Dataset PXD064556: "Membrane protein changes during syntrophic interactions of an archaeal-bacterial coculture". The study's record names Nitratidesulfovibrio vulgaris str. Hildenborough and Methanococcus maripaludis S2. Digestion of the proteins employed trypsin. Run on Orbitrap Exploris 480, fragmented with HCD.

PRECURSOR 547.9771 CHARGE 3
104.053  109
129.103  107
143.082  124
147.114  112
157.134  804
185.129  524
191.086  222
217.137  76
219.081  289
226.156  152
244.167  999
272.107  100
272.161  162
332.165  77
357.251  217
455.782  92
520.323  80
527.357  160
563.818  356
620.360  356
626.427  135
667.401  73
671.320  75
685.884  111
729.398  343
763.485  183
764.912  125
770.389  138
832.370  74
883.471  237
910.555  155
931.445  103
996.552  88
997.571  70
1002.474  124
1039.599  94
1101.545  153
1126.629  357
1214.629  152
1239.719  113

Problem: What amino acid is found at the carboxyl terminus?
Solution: Residue: lysine (K).

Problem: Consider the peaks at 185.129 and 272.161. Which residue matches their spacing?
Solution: The spacing of 87.032 matches serine (S), whose residue mass is 87.032.

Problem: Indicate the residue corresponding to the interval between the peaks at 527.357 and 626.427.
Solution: The gap comes to 99.070. The residue that fits is valine (V), residue mass 99.068.

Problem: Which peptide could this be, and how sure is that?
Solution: LASMISEFHVAVLPK
Match confidence: high, 99%

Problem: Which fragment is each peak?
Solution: y2+ (244.167) | a2+ (157.134) | b2+ (185.129) | y10+ (1126.629) | y10++ (563.818) | y11++ (620.360) | y13++ (729.398) | internal SM (219.081) | internal SM-CO (191.086) | y3+ (357.251) | y7+ (763.485) | b3+ (272.161) | y5+ (527.357) | y8+ (910.555) | y2-H2O+ (226.156) | y6+ (626.427) | y14++ (764.912) | y11+ (1239.719) | y1+ (147.114) | y12++ (685.884) | imm M (104.053) | y1-H2O+ (129.103) | y9+ (1039.599) | y8++ (455.782) | internal SMI (332.165)

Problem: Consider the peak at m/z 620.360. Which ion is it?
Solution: m/z 620.360: y11++, the last 11 residues (ISEFHVAVLPK), charge 2+.

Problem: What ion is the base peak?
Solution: The ion observed at m/z 244.167 is y2+. It represents the last 2 residues (PK), charge 1+.

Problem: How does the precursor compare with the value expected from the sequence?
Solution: m/z (calc) = 547.9726; error = +8.2 ppm.